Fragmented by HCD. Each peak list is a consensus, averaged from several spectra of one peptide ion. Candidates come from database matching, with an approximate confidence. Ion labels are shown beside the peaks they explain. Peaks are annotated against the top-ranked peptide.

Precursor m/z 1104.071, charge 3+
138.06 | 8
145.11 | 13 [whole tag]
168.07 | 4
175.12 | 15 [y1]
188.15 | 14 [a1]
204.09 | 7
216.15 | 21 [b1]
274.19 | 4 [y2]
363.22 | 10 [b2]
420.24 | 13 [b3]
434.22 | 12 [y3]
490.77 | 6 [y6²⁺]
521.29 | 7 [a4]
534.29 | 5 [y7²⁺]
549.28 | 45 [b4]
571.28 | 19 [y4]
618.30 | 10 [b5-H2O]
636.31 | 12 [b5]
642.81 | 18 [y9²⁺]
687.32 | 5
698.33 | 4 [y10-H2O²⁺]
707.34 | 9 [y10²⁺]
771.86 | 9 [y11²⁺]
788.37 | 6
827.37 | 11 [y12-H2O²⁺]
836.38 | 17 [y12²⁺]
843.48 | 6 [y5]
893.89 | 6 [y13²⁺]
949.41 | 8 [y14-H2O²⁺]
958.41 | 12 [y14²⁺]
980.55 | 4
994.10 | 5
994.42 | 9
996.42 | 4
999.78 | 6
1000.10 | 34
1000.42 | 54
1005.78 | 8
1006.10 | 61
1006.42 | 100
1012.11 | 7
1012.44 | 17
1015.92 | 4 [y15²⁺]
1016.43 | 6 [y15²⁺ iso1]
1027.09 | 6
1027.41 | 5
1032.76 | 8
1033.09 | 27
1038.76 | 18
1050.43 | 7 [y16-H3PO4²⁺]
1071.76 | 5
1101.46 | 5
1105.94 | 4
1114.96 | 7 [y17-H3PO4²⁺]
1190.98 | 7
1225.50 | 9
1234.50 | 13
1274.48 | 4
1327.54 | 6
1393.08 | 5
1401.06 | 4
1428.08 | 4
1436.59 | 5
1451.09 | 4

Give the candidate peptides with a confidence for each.
- (itraq4)-AFGESS(ph)T(ph)ES(ph)DEDEEEGC(cam)SHK(itraq4)HC(cam)VR (85%)
- (itraq4)-AFGES(ph)S(ph)TES(ph)DEDEEEGC(cam)SHK(itraq4)HC(cam)VR (10%)

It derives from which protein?
E3 ubiquitin-protein ligase PPP1R11 (Ppp1r11, Q8K1L5), residues 74 to 97.

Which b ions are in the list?
b1, b2, b3, b4 and b5.